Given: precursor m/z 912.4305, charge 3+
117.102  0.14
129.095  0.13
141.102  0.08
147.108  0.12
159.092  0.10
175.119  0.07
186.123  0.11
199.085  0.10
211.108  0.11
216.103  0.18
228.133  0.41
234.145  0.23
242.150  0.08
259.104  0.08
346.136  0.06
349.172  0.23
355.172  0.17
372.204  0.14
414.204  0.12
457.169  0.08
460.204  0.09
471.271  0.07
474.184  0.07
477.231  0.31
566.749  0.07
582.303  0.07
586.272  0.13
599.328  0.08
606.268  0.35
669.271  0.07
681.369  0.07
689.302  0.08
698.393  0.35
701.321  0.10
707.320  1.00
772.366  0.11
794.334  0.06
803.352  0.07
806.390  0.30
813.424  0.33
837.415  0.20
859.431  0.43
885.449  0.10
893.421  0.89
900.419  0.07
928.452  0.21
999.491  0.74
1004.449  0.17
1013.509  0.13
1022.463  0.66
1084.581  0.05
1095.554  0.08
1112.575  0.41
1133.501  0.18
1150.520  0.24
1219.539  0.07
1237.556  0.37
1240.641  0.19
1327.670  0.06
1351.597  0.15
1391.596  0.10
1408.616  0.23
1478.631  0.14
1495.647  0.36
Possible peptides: {"VQWK[Carboxymethyl]VDNALQSGNSQESVTEQDSK": "likely"}
Neutral mass: 2734.270 Da
Peak identities:
234.145  y2 +SK
349.172  y3 +D
477.231  y4 +Q
606.268  y5 +E
707.320  y6 +T
806.390  y7 +V
893.421  y8 +S
1022.463  y9 +E
1150.520  y10 +Q
1237.556  y11 +S
1351.597  y12 +N
1408.616  y13 +G
1495.647  y14 +S
228.133  b2 +VQ
928.452  b7
999.491  b8 +A
1112.575  b9 +L
1240.641  b10 +Q
1327.670  b11 +S
460.204  y4-NH3
1004.449  y9-H2O
1133.501  y10-NH3
1219.539  y11-H2O
1391.596  y13-NH3
1478.631  y14-NH3
803.352  y15-H2O^2+
211.108  b2-NH3
582.303  b4-H2O
681.369  b5-H2O
1095.554  b9-NH3
1084.581  a9
242.150  internal-LQ
259.104  internal-SGN
346.136  internal-SGNS
474.184  internal-TEQD
159.092  imm W

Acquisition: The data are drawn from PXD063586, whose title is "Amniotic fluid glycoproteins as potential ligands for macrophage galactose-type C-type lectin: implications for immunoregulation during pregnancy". This one is from Homo sapiens. The study tests whether human amniotic fluid glycoproteins bind the macrophage galactose-type C-type lectin (MGL, CLEC10A), a possible immunoregulatory route during pregnancy. Amniotic fluid proteins were isolated by MGL pull-down and by the GalNAc-binding lectins WFL and VVL, and identified by LC-MS/MS. MGL-isolated proteins were also separated by gel into fractions. Sample conditions: material: amniotic fluid. The proteins were cleaved with trypsin. Recorded on Orbitrap Exploris 480.